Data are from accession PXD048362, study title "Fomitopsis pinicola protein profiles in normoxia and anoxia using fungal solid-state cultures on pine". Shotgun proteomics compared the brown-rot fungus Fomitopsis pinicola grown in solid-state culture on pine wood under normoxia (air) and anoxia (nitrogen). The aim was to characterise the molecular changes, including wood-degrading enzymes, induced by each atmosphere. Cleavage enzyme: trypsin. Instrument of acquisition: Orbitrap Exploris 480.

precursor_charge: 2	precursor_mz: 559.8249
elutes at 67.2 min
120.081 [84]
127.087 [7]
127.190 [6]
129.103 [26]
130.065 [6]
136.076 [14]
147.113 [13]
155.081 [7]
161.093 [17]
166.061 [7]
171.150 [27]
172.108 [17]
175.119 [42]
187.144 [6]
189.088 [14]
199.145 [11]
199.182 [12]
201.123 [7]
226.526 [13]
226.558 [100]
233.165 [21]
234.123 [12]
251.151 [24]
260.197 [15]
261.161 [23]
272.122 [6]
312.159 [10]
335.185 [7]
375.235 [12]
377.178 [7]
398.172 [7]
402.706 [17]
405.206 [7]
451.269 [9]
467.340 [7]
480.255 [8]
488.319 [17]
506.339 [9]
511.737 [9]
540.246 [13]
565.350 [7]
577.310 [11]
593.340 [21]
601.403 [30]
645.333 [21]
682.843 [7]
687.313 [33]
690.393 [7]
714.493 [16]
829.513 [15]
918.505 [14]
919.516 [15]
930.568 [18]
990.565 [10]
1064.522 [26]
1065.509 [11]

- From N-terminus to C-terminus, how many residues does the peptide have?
  It contains 10 residues.

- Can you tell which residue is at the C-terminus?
  Arginine (R).

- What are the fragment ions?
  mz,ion
161.093,a(2)
175.119,y(1)
189.088,b(2)
272.122,b(3)-H2O
375.235,y(3)
488.319,y(4)
601.403,y(5)
714.493,y(6)
829.513,y(7)
930.568,y(8)

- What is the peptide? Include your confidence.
  TSTDLLLSIR
P(correct): 0.99
Likely interfering peptide: IHISAAPGQDALFVIK/3 at m/z 560.65, with y(1) 147.113, b(2) 251.151, y(2) 260.197, b(4) 451.269, b(6) 593.340, b(7) 690.393, y(9) 990.565